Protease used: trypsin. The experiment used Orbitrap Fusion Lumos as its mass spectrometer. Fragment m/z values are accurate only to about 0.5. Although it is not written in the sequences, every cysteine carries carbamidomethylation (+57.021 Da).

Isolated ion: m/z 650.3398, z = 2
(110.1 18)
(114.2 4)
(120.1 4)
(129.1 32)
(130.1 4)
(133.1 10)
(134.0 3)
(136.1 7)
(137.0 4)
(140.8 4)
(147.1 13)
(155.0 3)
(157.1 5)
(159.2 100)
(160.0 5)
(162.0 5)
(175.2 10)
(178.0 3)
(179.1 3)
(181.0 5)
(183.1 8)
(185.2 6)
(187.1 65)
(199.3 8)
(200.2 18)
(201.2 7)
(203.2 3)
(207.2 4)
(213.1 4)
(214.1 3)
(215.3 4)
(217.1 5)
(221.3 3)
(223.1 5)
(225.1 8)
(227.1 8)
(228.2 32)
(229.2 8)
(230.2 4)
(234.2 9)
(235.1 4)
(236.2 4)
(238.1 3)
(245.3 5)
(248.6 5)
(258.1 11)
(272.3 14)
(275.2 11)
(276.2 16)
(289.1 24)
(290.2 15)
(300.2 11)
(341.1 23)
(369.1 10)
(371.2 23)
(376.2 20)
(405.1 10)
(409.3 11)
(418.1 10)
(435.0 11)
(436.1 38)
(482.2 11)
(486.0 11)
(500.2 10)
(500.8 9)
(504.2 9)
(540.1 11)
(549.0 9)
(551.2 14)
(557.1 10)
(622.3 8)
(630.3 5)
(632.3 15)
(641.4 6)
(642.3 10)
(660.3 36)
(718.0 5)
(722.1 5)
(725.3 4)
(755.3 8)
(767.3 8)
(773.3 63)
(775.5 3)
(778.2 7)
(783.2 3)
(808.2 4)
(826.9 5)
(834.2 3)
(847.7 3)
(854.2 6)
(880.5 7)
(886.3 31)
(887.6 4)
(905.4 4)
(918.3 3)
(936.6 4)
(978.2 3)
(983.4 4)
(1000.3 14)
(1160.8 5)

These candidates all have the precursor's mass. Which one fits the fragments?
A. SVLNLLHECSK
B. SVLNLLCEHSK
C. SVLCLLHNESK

Candidate B.

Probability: 99%
Annotated peaks: {"110.1": "immonium H", "129.1": "y1-H2O", "147.1": "y1", "159.2": "a2", "187.1": "b2", "217.1": "y2-NH3", "234.2": "y2", "272.3": "a3", "300.2": "b3", "371.2": "y3", "482.2": "y4-H2O", "500.2": "y4", "500.8": "y8++", "622.3": "b6-H2O", "642.3": "y5-H2O", "660.3": "y5", "773.3": "y6", "886.3": "y7", "1000.3": "y8"}